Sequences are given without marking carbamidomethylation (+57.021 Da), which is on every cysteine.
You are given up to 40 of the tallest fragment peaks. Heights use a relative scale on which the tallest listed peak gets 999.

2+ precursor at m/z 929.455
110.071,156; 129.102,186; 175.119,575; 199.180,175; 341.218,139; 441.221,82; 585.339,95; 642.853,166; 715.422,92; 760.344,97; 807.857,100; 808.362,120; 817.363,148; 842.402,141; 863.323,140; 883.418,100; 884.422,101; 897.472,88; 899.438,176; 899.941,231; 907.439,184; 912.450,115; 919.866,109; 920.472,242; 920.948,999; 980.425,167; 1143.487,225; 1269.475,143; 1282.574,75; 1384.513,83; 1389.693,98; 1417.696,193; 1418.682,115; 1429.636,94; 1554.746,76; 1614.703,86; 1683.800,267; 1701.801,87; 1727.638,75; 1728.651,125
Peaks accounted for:
- y1 +R, 175.119
- y3 +HE, 441.221
- y6 +TSM, 760.344
- y7 +G, 817.363
- y8 +Y, 980.425
- y9 +Y, 1143.487
- b3 +IIN, 341.218
- b6 +AFR, 715.422
- b12, 1417.696
- b13 +H, 1554.746
- b14 +E, 1683.800
- b14++, 842.402
- y10-NH3, 1282.574
- y11-NH3, 1429.636
- y13-NH3, 1614.703
- y13-NH3++, 807.857
- a2, 199.180
- a12, 1389.693
- prec-NH3++, 920.948
- Imm-H, 110.071
- y13-NH3++ isotope, 808.362
What it could be:
#1 IINAFRYYGTSMHER, confident, 99%
Modified residues: none
Matched intensity: 62%
Backbone bonds with an ion: 8 of 14
Measured neutral mass: 1856.895 Da
Order taken from the database: I1-N3, A4-R6, T10-M12

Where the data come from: Taxonomy: Homo sapiens. Digestion of the proteins employed trypsin. Fragment ions were generated by HCD.